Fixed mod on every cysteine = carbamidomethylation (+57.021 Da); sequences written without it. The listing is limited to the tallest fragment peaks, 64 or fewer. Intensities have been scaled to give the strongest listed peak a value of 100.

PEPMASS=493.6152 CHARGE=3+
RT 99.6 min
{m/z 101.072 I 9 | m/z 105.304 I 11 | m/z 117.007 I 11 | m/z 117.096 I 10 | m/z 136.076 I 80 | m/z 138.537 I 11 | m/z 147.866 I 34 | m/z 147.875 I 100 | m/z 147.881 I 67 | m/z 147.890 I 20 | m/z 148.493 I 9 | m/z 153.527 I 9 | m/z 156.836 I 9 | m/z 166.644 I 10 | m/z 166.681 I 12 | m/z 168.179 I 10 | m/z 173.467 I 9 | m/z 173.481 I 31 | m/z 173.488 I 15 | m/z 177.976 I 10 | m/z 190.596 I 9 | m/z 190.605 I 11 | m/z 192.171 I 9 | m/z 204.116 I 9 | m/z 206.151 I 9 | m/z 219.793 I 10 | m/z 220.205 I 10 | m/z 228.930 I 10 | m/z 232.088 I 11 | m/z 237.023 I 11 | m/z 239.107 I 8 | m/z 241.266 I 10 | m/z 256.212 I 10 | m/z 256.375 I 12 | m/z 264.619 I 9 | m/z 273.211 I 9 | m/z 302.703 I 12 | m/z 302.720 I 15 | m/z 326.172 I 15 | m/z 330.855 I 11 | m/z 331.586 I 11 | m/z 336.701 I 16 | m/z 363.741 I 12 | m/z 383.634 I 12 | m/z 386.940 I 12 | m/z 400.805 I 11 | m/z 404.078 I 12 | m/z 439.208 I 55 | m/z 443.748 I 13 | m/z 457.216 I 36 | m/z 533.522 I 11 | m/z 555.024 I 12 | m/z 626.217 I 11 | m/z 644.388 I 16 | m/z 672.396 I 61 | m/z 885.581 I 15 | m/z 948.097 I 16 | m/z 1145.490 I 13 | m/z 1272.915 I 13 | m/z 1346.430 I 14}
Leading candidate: KTMVLAYPLDLSK [0.60] or another sequence or form [0.40]
Neutral mass: 1477.824 Da
Fragment ions: {"imm Y": 136.08, "y6²⁺": 336.70, "b8-H2O²⁺": 443.75, "b6": 644.39, "y6": 672.40}

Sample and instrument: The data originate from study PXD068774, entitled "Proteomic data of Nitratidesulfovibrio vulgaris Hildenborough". Sample: Nitratidesulfovibrio vulgaris str. Hildenborough. The sample: strain: Hildenborough DSM 644; material: whole cell pellet; treatment: no sulfamethoxazole; dose: 0 µM; medium: hydrogen, acetate, sulfate; time: day 31, late stationary phase; extract: tryptic digest of crude extract. Cleaved with trypsin. Mass spectrometer Orbitrap Fusion, fragmentation HCD.